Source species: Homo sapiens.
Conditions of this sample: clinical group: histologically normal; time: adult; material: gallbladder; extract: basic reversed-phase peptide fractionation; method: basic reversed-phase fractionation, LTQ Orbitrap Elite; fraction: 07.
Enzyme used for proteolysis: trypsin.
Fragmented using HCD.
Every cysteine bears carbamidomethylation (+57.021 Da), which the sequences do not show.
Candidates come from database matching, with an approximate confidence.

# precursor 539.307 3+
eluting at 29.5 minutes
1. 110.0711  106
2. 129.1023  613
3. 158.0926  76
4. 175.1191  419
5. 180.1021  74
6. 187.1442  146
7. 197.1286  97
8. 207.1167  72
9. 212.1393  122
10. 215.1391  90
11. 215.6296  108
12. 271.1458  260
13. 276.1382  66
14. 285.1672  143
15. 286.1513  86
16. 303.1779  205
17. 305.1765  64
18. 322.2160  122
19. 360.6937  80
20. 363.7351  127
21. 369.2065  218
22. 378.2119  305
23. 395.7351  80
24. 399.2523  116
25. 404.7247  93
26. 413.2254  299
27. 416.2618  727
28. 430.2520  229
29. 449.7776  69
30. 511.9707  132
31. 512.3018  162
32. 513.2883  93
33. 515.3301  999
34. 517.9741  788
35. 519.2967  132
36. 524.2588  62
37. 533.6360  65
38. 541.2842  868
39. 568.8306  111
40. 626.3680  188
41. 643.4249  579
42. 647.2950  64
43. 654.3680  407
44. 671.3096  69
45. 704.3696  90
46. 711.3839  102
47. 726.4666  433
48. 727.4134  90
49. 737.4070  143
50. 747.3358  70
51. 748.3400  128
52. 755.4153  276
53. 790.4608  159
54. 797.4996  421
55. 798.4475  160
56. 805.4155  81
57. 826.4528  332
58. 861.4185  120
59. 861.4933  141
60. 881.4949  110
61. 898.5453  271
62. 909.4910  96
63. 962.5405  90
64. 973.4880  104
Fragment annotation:
| m/z | ion |
|---|---|
| 515.3301 | y4 |
| 541.2842 | b4 |
| 517.9741 | prec-CH4SO³⁺ |
| 416.2618 | y3 |
| 643.4249 | y5 |
| 726.4666 | y6-CH4SO |
| 797.4996 | y7-CH4SO |
| 175.1191 | y1 |
| 654.3680 | b5 |
| 826.4528 | b7 |
| 378.2119 | b6²⁺ |
| 413.2254 | b3 |
| 755.4153 | b6 |
| 898.5453 | y8-CH4SO |
| 271.1458 | b4²⁺ |
| 369.2065 | b6-H2O²⁺ |
| 303.1779 | y2 |
| 790.4608 | y6 |
| 187.1442 | internal-LT-CO |
| 285.1672 | b2 |
| 737.4070 | b6-H2O |
| 861.4933 | y7 |
| 363.7351 | y6-CH4SO²⁺ |
| 322.2160 | y5²⁺ |
| 973.4880 | b8 |
| 197.1286 | internal-LT-H2O |
| 909.4910 | b8-CH4SO |
| 513.2883 | a4 |
| 404.7247 | b7-H2O²⁺ |
| 962.5405 | y8 |
| 215.1391 | internal-LT |
| 286.1513 | y2-NH3 |
| 395.7351 | y6²⁺ |
| 158.0926 | y1-NH3 |
| 207.1167 | b3²⁺ |
| 276.1382 | internal-M(+15.99)K |
| 533.6360 | prec-NH3³⁺ |
| 524.2588 | b4-NH3 |
Interpretation: RQQQLTAM(+15.99)KVLQR
Est. probability: 0.50
Runners-up: RQQQLTAM(+15.99)KVIQR (0.50)
I/L variants: identical fragment masses.
Precursor neutral mass: 1614.899 Da